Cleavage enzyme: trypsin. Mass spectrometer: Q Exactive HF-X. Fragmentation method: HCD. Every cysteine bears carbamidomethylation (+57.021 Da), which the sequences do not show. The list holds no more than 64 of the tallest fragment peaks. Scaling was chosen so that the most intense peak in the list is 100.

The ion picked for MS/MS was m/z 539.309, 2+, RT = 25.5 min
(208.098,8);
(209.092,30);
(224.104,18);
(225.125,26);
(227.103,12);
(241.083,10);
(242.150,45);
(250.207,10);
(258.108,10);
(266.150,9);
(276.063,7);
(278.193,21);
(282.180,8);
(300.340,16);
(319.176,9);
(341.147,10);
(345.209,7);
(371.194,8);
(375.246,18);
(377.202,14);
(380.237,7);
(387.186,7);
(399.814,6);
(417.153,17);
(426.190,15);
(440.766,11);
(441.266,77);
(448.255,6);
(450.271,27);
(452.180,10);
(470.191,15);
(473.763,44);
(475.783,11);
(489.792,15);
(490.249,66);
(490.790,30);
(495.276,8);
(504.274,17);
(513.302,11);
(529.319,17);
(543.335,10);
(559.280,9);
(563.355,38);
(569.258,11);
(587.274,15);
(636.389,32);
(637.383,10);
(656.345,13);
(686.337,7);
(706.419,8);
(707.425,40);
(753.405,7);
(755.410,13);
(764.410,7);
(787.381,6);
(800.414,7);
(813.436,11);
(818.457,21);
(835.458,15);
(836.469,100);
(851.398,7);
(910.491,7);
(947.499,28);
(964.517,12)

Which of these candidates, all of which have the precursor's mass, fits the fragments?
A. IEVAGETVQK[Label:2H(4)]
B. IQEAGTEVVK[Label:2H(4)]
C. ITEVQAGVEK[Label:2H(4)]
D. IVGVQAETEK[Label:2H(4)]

IQEAGTEVVK[Label:2H(4)], candidate B. For the b and y ions, the match counts are 1 for A, 7 for B, 1 for C and 1 for D.

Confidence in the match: 99%
Identified fragments: {"225.125": "b2-NH3", "242.150": "b2", "250.207": "y2", "258.108": "int. EAG", "345.209": "y7-H2O^2", "371.194": "b3", "387.186": "int. GTEV", "473.763": "y9-H2O^2", "636.389": "y6", "707.425": "y7", "818.457": "y8-H2O", "836.469": "y8", "947.499": "y9-NH3", "964.517": "y9"}